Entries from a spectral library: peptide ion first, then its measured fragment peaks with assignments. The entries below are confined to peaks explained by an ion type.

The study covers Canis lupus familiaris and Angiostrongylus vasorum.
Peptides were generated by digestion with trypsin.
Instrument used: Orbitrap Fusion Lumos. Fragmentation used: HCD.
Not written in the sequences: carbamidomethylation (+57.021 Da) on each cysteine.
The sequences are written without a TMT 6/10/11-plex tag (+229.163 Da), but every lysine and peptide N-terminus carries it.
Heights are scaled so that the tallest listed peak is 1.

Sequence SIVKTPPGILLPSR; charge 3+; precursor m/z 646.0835
949.581/1.000 y9
230.169/0.609 whole tag
494.333/0.550 b5++
852.528/0.443 y8
619.896/0.437 b8++
676.438/0.437 b9++
732.980/0.408 b10++
443.809/0.333 b4++
1050.629/0.271 y10
342.176/0.261 y3-NH3
359.203/0.244 y3
175.118/0.239 y1
430.285/0.232 b2
529.354/0.227 b3
317.201/0.220 b1
987.658/0.157 b5
755.475/0.150 y7
754.481/0.146 y12++ iso1
640.413/0.135 parent-NH3+++
704.447/0.129 y11++
585.371/0.107 y5
485.327/0.107 b5-H2O++
810.523/0.105 y13++
753.980/0.104 y12++
478.301/0.100 internal-PPGIL
886.611/0.100 b4
475.294/0.100 y9++
Assignment confidence: confident

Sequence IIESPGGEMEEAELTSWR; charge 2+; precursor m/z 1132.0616
230.170/1.000 whole tag
343.254/0.565 b1
315.259/0.398 a1
456.338/0.263 b2
585.381/0.262 b3
557.385/0.199 a3
672.413/0.188 b4
175.119/0.165 y1
341.145/0.131 internal-PGGE
1591.708/0.126 y14
862.442/0.126 y7
1251.565/0.119 y10
549.277/0.108 y4
361.198/0.106 y2
991.484/0.091 y8
159.091/0.090 W immonium
662.361/0.084 y5
644.417/0.084 a4
1120.519/0.080 y9
155.081/0.068 internal-PG
Assignment confidence: confident

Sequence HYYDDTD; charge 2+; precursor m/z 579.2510
367.228/1.000 b1
136.075/0.630 Y immonium
530.291/0.550 b2
230.169/0.408 whole tag
462.207/0.217 b5++
923.405/0.180 b5
339.233/0.178 a1
235.092/0.172 y2
404.694/0.169 b4++
217.081/0.145 y2-H2O
808.382/0.122 b4
502.297/0.106 a2
279.097/0.100 internal-YD
693.355/0.099 b3
134.044/0.076 y1
Assignment confidence: confident

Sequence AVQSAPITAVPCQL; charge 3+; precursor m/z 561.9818
686.402/1.000 b5
615.365/0.583 b4
597.355/0.426 b4-H2O
258.090/0.338 internal-PC
294.180/0.284 internal-PIT-H2O
400.275/0.269 b2
528.333/0.265 b3
517.243/0.250 y4
383.228/0.239 internal-APIT
230.095/0.213 internal-PC-CO
183.148/0.195 internal-PI-CO
482.296/0.185 internal-PITAV
242.149/0.181 y2-H2O
386.148/0.176 internal-PCQ
658.407/0.163 a5
312.191/0.157 internal-PIT
668.392/0.156 b5-H2O
243.133/0.146 y2-NH3
500.216/0.138 y4-NH3
230.170/0.111 whole tag
211.143/0.100 internal-PI
289.096/0.093 internal-CQ
1068.622/0.092 b9
301.207/0.090 b1
403.164/0.090 y3-NH3
420.190/0.079 y3
500.338/0.065 a3
173.091/0.064 internal-TA
Assignment confidence: confident